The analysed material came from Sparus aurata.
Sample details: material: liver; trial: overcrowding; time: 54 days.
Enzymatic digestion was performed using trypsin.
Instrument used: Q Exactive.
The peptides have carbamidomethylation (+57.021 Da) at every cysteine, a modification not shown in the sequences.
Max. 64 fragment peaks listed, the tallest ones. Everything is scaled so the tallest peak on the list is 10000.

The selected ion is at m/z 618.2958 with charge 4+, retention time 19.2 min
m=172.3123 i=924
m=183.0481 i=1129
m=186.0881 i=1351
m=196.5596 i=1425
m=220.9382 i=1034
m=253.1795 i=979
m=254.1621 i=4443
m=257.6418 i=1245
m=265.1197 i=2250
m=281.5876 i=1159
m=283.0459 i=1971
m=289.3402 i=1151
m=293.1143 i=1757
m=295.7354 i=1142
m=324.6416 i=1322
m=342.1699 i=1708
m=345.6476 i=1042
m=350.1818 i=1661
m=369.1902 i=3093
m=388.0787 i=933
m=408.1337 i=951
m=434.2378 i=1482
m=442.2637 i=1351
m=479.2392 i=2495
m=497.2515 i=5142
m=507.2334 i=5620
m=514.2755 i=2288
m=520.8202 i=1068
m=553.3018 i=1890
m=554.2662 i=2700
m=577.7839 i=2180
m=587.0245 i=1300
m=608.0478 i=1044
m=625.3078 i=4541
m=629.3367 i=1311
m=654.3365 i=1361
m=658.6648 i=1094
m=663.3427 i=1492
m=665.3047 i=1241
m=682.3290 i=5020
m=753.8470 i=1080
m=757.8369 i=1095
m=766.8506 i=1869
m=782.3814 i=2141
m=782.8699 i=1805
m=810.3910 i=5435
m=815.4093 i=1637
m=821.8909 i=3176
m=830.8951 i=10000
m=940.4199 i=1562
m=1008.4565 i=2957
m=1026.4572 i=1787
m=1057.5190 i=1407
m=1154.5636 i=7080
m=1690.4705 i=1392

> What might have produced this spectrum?
RPDQQGQPGSQHPGGQGEGRPGDK
Confidence: 0.99

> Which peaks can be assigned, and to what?
830.8951 is y17++; 1154.5636 is y12+; 507.2334 is internal-PGSQH; 810.3910 is b7+; 497.2515 is b4+; 682.3290 is b6+; 625.3078 is b5+; 254.1621 is b2+; 821.8909 is y17-H2O++; 369.1902 is b3+; 554.2662 is y17+++; 479.2392 is b4-H2O+; 577.7839 is y12++; 782.3814 is y16++; 815.4093 is y8+; 1057.5190 is y11+; 654.3365 is a6+; 186.0881 is internal-QG; 629.3367 is y6+; 665.3047 is b6-NH3+

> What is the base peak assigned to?
The ion observed at m/z 830.8951 is y17++. It represents the last 17 residues (PGSQHPGGQGEGRPGDK), charge 2+.

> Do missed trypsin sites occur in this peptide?
Missed cleavages: none.

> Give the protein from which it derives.
SERPINE1 mRNA binding protein 1b (serbp1b, A0A671UR89), residues 93 to 116.